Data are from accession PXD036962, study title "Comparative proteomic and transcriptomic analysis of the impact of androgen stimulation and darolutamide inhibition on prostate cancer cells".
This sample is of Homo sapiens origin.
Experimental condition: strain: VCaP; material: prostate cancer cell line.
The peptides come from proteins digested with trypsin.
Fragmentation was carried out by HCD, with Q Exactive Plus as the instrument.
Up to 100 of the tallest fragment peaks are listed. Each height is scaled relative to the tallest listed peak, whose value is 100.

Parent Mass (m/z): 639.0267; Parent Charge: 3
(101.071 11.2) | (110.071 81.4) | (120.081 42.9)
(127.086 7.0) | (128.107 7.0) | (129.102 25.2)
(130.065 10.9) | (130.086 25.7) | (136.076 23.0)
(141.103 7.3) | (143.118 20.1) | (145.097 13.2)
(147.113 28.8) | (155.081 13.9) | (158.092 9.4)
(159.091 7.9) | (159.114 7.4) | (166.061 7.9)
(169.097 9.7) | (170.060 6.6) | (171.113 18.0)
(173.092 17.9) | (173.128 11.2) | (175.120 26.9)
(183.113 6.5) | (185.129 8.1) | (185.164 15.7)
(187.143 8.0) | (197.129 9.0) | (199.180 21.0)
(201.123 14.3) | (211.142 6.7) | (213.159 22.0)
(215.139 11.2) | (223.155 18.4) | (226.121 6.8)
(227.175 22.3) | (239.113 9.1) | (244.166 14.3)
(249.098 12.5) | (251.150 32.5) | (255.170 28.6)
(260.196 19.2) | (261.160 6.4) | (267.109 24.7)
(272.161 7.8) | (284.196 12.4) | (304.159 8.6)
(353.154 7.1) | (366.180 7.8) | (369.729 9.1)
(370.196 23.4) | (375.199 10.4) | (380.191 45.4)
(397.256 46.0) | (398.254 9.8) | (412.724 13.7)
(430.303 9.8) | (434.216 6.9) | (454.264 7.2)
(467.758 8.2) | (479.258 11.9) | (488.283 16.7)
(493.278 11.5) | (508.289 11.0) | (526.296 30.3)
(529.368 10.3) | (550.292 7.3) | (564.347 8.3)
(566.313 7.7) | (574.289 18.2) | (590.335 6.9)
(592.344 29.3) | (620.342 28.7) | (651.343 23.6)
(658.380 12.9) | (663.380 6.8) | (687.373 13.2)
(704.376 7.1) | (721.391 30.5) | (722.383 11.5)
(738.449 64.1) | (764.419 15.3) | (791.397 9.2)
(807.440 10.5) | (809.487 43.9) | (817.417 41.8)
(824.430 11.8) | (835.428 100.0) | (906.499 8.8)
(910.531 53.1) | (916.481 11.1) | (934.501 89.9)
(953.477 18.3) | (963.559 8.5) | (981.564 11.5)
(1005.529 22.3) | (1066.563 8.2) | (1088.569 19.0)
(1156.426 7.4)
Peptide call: (fo)-LIDLHTNVATAVLEHIK
Confidence: 90%
Lower-ranked matches: nothing close
Modified residues: formylation on the N-terminus
Elemental formula: C86H143N23O26
Calculated monoisotopic mass: 1914.0575 Da
Error: +0.4 ppm
Share of listed intensity explained: 67%
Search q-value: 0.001
Organism: Homo sapiens
Order not shown by the fragments: L1-I2, L4-H5, V12-L13
Peak assignments:
835.43 → b7
934.50 → b8
110.07 → Imm-H
738.45 → y6
910.53 → y8
397.26 → y3
380.19 → int(LEH)
809.49 → y7
817.42 → b7-H2O
251.15 → int(LH)
721.39 → b6
526.30 → y4
592.34 → a5
147.11 → y1
620.34 → b5
255.17 → b2
130.09 → y1-NH3
129.10 → y1-H2O
267.11 → int(EH)
370.20 → b3
1005.53 → b9
227.18 → a2
213.16 → int(VL)
143.12 → int(VA-CO)
260.20 → y2
1088.57 → b10-H2O
223.16 → int(LH-CO)
171.11 → int(VA)
173.09 → int(AT)
185.16 → int(VL-CO)
155.08 → int(AT-H2O)
145.10 → int(AT-CO)
249.10 → int(EH-H2O)
284.20 → int(AVL)
479.26 → int(IDLH)
981.56 → y9
493.28 → int(LEHI)
916.48 → b8-H2O
508.29 → y4-H2O
369.73 → y6 2+
239.11 → int(HT)
906.50 → a8
963.56 → y9-H2O
467.76 → b8 2+
366.18 → int(DLH)
272.16 → int(VAT)
353.15 → int(HTN)